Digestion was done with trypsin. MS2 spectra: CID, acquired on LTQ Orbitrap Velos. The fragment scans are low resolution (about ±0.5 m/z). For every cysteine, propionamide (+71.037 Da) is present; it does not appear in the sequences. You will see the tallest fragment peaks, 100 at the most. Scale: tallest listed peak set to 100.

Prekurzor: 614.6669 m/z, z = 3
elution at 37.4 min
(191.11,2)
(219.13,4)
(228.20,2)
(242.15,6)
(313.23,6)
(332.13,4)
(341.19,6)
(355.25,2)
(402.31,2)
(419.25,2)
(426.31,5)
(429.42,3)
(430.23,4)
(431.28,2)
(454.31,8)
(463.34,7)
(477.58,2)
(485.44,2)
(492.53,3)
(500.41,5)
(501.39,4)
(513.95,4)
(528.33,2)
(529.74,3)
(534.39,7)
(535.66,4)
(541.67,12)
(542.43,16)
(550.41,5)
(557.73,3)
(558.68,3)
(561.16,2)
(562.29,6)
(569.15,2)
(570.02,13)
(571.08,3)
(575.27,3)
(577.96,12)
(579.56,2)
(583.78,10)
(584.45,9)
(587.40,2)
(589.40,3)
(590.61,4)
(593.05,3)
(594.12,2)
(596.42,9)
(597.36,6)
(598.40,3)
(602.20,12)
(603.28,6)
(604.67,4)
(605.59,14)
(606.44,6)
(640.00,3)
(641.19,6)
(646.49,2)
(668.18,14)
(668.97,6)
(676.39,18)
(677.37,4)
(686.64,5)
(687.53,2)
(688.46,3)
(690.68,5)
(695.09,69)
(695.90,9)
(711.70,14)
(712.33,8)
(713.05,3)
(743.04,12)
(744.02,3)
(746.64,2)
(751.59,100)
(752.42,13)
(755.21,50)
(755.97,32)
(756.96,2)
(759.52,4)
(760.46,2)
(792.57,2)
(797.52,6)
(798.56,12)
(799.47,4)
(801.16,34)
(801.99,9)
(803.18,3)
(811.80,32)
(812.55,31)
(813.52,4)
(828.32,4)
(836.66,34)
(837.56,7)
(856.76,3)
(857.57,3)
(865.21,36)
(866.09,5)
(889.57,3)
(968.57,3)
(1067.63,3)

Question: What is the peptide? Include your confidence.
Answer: LGAVLYAAGHNVNVASSAK
Confidence: almost certain

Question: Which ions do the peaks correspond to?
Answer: b3+ = 242.15, b4+ = 341.19, b5+ = 454.31, y5+ = 463.34, y11++ = 542.43, y6+ = 562.29, y12++ = 577.96, b12++ = 583.78, y7+ = 676.39, y7+ M+1 = 677.37, b7+ = 688.46, y14++ = 695.09, y15++ = 751.59, b8+ = 759.52, b8+ M+1 = 760.46, y16++ = 801.16, y17++ = 836.66, y18++ = 865.21, y9+ = 889.57, b11+ = 1067.63

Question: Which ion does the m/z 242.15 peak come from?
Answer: For m/z 242.15, the assignment is b3+: the first 3 residues (LGA), charge 1+.

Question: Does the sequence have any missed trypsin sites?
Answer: Zero missed sites.